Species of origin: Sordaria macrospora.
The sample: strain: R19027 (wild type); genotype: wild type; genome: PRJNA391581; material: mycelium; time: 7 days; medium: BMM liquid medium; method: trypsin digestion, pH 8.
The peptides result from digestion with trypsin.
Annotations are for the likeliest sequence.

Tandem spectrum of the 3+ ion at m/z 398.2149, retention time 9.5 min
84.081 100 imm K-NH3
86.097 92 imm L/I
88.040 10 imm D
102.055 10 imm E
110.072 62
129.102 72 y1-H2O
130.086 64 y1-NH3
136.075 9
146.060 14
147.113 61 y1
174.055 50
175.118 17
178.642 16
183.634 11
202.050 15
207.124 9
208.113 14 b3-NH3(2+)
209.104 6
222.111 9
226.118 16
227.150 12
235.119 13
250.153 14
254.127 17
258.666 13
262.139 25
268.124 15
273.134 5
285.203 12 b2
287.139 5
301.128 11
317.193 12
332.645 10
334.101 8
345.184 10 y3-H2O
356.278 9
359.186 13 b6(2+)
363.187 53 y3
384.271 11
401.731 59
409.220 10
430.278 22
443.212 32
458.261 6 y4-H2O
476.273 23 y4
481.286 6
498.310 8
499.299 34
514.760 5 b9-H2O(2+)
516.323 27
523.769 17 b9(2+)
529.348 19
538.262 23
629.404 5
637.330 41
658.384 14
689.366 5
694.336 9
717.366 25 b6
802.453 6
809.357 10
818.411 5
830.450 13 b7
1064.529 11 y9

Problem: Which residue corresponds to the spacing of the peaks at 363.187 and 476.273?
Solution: The interval measures 113.086 and matches leucine or isoleucine (L/I), residue mass 113.084.

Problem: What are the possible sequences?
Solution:
* KRM(ox)AVDISEK | 90%
Likely interfering peptide: HAPHIVEAYR, charge 3, m/z 398.21; its peaks: y1 175.118, b2 209.104, y3 409.220, b4 443.212, y4 538.262, y5 637.330